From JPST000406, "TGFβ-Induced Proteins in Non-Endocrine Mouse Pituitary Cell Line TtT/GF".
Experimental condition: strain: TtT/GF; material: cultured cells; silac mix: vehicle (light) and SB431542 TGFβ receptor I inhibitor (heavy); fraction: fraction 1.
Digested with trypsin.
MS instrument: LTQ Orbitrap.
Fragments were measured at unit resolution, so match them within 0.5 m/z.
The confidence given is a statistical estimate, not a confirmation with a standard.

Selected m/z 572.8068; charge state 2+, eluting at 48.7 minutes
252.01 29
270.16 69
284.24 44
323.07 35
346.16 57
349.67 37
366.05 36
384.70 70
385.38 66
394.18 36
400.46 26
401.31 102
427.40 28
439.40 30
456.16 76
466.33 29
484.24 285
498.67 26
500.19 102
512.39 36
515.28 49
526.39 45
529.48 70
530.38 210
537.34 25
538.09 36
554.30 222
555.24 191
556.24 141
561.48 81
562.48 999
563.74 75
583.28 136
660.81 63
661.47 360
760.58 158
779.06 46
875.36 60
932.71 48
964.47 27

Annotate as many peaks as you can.
562.48: y5
661.47: y6
484.24: b5
760.58: y7
583.28: b6
270.16: b3
385.38: b4
932.71: y9
252.01: b3-H2O
466.33: b5-H2O
964.47: b10

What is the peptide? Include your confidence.
  DPGDVVPVGQR[Label:13C(6)] (0.99)

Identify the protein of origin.
Integral membrane protein 2B (Itm2b, O89051), residues 40 to 50.